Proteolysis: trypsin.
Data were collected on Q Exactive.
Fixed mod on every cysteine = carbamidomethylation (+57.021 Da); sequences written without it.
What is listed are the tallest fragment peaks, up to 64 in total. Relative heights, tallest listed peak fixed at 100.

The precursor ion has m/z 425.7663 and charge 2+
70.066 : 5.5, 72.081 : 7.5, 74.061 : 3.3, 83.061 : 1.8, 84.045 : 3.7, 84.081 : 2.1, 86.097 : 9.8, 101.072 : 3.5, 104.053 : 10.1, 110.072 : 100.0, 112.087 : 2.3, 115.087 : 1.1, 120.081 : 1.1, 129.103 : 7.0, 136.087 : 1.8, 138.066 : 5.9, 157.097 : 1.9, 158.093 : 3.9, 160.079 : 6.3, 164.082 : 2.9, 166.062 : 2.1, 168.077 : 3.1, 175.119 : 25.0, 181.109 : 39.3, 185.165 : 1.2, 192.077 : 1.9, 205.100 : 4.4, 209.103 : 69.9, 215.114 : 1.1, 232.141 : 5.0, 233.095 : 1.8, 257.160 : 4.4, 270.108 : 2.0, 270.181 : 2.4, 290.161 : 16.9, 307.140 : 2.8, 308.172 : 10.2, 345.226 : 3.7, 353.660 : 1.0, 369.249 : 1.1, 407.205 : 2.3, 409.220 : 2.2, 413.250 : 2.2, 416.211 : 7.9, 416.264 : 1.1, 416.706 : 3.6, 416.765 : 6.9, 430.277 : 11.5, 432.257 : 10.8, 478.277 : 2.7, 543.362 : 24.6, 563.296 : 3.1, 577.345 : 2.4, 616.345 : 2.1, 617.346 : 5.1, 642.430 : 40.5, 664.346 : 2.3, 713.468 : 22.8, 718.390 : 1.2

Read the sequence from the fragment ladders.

The precursor's neutral mass is 849.518 Da, given m/z 425.7663 and charge 2+.

We read the y series from the C-terminus, starting from water plus a proton (19.018):
y1 175.119: +156.101 = R
y(n) 430.277: +255.158 = a gap, perhaps R + V
y(n) 543.362: +113.085 = L/I
y(n) 642.430: +99.068 = V
y(n) 713.468: +71.038 = A
Remaining mass between the last y ion and MH+: 137.06 = H

b ladder, read from the N-terminal end, beginning with a proton (1.007):
b2 209.103: +208.096 = a gap, perhaps A + H
b3 308.172: +99.069 = V
b5 478.277: +170.105 = a gap, perhaps A + V, or G + L/I
b6 577.345: +99.068 = V
Delta (MH+ - H2O - last b): 255.17 = a gap, perhaps R + V

From b 478.277, y 430.277 and the neutral mass: 57.02 = G
From b 577.345, y 175.119 and the neutral mass: 99.07 = V

The matched sequence, HAVIGVVR, has a theoretical mass of 849.518 Da. Caveat: nothing in these steps tells L from I.

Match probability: 99%
What each peak is: [(175.119, "y(1)"), (430.277, "y(4)"), (543.362, "y(5)"), (642.430, "y(6)"), (713.468, "y(7)"), (209.103, "b(2)"), (308.172, "b(3)"), (478.277, "b(5)"), (577.345, "b(6)"), (158.093, "y(1)-NH3"), (257.160, "y(2)-NH3"), (413.250, "y(4)-NH3"), (290.161, "b(3)-H2O"), (181.109, "a(2)"), (416.765, "precursor-H2O^2+"), (129.103, "int GV-CO"), (157.097, "int GV"), (270.181, "int VIG"), (369.249, "int VIGV"), (72.081, "Imm-V"), (86.097, "Imm-L/I"), (110.072, "Imm-H"), (112.087, "Imm-R-NH3")]